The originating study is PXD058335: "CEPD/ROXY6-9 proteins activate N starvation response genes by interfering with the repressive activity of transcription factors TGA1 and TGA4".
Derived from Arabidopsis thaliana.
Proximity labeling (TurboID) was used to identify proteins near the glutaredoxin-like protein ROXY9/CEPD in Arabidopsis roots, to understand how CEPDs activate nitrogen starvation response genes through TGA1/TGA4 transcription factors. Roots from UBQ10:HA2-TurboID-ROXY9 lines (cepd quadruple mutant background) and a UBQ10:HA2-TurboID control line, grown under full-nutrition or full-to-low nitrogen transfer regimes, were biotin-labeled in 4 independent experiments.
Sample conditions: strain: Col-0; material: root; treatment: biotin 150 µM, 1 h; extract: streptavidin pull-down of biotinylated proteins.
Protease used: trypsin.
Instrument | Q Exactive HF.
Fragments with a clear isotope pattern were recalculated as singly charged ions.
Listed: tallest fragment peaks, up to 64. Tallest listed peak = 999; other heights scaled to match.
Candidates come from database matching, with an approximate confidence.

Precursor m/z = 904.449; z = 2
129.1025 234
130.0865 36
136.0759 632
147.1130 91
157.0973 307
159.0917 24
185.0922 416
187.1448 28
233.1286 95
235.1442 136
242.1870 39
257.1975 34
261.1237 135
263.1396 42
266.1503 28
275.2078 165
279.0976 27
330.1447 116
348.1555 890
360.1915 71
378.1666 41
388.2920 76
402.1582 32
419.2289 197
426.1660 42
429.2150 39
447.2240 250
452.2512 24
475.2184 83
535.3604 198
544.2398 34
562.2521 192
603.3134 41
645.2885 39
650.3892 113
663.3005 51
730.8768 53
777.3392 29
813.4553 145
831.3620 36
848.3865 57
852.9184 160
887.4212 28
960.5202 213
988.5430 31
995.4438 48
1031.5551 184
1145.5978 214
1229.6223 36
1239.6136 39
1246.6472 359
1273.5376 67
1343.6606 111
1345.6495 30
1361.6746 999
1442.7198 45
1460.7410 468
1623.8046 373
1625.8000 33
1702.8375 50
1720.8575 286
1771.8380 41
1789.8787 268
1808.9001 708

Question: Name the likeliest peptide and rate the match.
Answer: SPYVDTNAFYDFLKK
Est. probability: 0.99

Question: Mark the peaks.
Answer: 129.10 = y1-H2O | 130.09 = y1-NH3 | 136.08 = imm. Y | 147.11 = y1 | 157.10 = a2 | 185.09 = b2 | 233.13 = int. PY-CO | 235.14 = int. YV-CO | 242.19 = int. LK | 257.20 = y2-H2O | 261.12 = int. PY | 263.14 = int. YV | 275.21 = y2 | 279.10 = int. YD | 330.14 = b3-H2O | 348.16 = b3 | 360.19 = int. PYV | 378.17 = int. YVD | 388.29 = y3 | 419.23 = a4 | 426.17 = int. FYD | 429.22 = b4-H2O | 447.22 = b4 | 475.22 = int. PYVD | 535.36 = y4 | 544.24 = b5-H2O | 562.25 = b5 | 645.29 = b6-H2O | 650.39 = y5 | 663.30 = b6 | 730.88 = y12++ | 777.34 = b7 | 813.46 = y6 | 848.39 = b8 | 960.52 = y7 | 995.44 = b9 | 1031.56 = y8 | 1145.60 = y9 | 1229.62 = y10-NH3 | 1246.65 = y10 | 1273.54 = b11 | 1343.66 = y11-H2O | 1361.67 = y11 | 1442.72 = y12-H2O | 1460.74 = y12 | 1623.80 = y13 | 1702.84 = y14-H2O | 1720.86 = y14

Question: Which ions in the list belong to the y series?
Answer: y1, y2, y3, y4, y5, y6, y7, y8, y9, y10, y11, y12, y13 and y14.